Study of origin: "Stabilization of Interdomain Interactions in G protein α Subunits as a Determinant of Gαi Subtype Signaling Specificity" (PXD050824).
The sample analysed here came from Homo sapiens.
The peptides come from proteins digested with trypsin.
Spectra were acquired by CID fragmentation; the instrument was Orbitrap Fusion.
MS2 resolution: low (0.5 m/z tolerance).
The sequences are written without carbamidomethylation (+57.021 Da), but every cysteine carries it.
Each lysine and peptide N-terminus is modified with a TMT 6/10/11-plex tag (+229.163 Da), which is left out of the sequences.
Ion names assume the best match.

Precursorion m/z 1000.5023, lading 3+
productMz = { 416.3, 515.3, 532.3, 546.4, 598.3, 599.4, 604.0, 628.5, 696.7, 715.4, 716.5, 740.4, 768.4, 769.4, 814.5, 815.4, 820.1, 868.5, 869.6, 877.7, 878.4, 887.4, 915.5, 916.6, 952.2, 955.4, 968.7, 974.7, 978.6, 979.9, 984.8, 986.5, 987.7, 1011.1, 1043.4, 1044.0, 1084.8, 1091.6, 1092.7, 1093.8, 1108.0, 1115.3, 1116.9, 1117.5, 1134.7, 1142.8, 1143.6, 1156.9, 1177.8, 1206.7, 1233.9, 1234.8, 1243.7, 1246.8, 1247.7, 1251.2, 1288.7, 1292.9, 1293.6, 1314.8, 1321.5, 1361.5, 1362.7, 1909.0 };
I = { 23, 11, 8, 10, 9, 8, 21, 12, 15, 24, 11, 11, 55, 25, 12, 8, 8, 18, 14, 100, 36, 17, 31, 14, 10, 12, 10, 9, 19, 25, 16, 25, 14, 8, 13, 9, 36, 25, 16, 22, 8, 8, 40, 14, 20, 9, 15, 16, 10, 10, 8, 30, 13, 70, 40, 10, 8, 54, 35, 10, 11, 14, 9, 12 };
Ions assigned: 877.7 (b14^2); 1246.8 (y12); 768.4 (b5); 1292.9 (b22^2); 1247.7 (y12 isotope); 1116.9 (y21^2); 1084.8 (b18-H2O^2); 915.5 (y9); 986.5 (y10); 769.4 (b5 isotope); 1091.6 (b8); 715.4 (y7); 416.3 (y4); 1093.8 (b18^2); 604.0 (b9^2); 978.6 (b7); 868.5 (b14-H2O^2); 1092.7 (b8 isotope); 696.7 (b11^2); 916.6 (y9 isotope); 987.7 (y10 isotope); 1043.4 (b17^2); 955.4 (y18^2); 628.5 (y6); 814.5 (y8); 1909.0 (y18); 740.4 (b12^2 or a5); 515.3 (y5); 716.5 (y7 isotope); 1321.5 (b23^2); 1206.7 (b9); 546.4 (b8^2); 1177.8 (b20-H2O^2); 598.3 (b3); 820.1 (b13^2)
Shortlist:
1) ACHGLPLIN(deam)GQSCDPYATVSLVGPSR: 0.98
Error: +0.2 ppm
Intensity explained: 67%
Bonds covered: 16 of 25
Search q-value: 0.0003
Precursor neutral mass: 2998.485 Da
Order taken from the database: A1-H3, G4-L5, P6-L7, G10-Q11, S12-C13, P15-Y16, P24-R26